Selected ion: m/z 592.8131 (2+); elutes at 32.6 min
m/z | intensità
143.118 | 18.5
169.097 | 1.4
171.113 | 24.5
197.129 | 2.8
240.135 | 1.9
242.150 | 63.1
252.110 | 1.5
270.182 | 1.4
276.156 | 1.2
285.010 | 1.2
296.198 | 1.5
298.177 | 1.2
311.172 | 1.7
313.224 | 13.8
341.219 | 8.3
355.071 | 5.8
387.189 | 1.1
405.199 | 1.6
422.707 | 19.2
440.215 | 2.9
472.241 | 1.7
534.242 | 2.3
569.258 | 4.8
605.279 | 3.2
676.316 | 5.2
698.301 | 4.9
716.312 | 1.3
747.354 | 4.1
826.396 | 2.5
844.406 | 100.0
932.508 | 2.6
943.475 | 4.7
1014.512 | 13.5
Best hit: AVAVPAAAEEEK (99%)
Molecular formula: C51H85N13O19
Calculated mass: 1183.6085 Da
Precursor mass error: +2.7 ppm
Bond coverage: 9 of 11
Protein: Large neutral amino acids transporter small subunit 1 isoform X1 (Slc7a5, A0A8C2MQ76)
Neutral mass: 1183.612 Da
Order not fixed by the main ion series: A1-V2, E11-K12
Assignments:
ion	m/z
y2	276.156
y3	405.199
y4	534.242
y5	605.279
y6	676.316
y7	747.354
y8	844.406
y8^2	422.707
y9	943.475
y9^2	472.241
y10	1014.512
b2	171.113
b3	242.150
b4	341.219
y3-H2O	387.189
y8-H2O	826.396
a2	143.118
a4	313.224
internal PA	169.097
internal VP	197.129
internal PAA	240.135
internal VAV	270.182
internal PAAA	311.172
internal PAAAE	440.215
internal PAAAEE	569.258

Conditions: The sample analysed here came from Cricetulus griseus. Sample details: strain: CHO-K1GS (non-antibody producing); material: cell pellet; medium: CD FortiCHO with 4 mM L-glutamine; treatment: cycloheximide before harvest; dose: 100 µg/ml for 5 min; time: 96 h (exponential phase). Proteins were subjected to digestion with trypsin. Fragment spectra were generated by HCD and measured on Orbitrap Eclipse.